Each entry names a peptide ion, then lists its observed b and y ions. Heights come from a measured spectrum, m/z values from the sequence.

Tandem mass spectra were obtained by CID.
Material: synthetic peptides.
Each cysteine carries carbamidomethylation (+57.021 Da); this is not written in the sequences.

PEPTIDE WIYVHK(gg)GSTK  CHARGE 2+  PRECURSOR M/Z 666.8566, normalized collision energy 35
ion 248.160: 3 [y2+]
ion 300.171: 31 [b2+]
ion 335.193: 2 [y3+]
ion 386.209: 13 [y6++]
ion 392.214: 16 [y4+]
ion 435.743: 4 [y7++]
ion 463.234: 29 [b3+]
ion 499.764: 6 [b7++]
ion 517.275: 84 [y8++]
ion 543.280: 1 [b8++]
ion 562.302: 7 [b4+]
ion 573.817: 17 [y9++]
ion 593.804: 21 [b9++]
ion 634.352: 39 [y5+]
ion 699.361: 13 [b5+]
ion 771.411: 73 [y6+]
ion 870.479: 45 [y7+]
ion 941.499: 17 [b6+]
ion 998.521: 4 [b7+]
ion 1033.542: 100 [y8+]
ion 1085.553: 5 [b8+]
ion 1146.627: 2 [y9+]
ion 1186.600: 8 [b9+]

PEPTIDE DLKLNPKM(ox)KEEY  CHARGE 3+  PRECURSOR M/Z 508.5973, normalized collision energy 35
ion 182.081: 3 [y1+]
ion 229.118: 2 [b2+]
ion 405.248: 2 [b7++]
ion 470.297: 100 [b4+]
ion 478.765: 3 [b8++]
ion 527.747: 1 [y8++]
ion 568.261: 2 [y4+]
ion 584.340: 31 [b5+]
ion 607.334: 4 [b10++]
ion 648.337: 21 [y10++]
ion 671.855: 9 [b11++]
ion 681.393: 3 [b6+]
ion 704.879: 2 [y11++]
ion 715.297: 5 [y5+]
ion 940.444: 1 [y7+]

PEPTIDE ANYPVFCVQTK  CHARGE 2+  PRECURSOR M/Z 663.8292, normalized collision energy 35
ion 248.160: 2 [y2+]
ion 349.151: 21 [b3+]
ion 376.219: 4 [y3+]
ion 446.203: 1 [b4+]
ion 475.287: 4 [y4+]
ion 489.758: 15 [y8++]
ion 545.272: 6 [b5+]
ion 571.289: 35 [y9++]
ion 628.311: 3 [y10++]
ion 635.318: 14 [y5+]
ion 692.340: 5 [b6+]
ion 782.387: 18 [y6+]
ion 852.371: 2 [b7+]
ion 881.455: 7 [y7+]
ion 951.439: 4 [b8+]
ion 978.508: 100 [y8+]
ion 1079.498: 3 [b9+]
ion 1141.571: 7 [y9+]
ion 1180.546: 2 [b10+]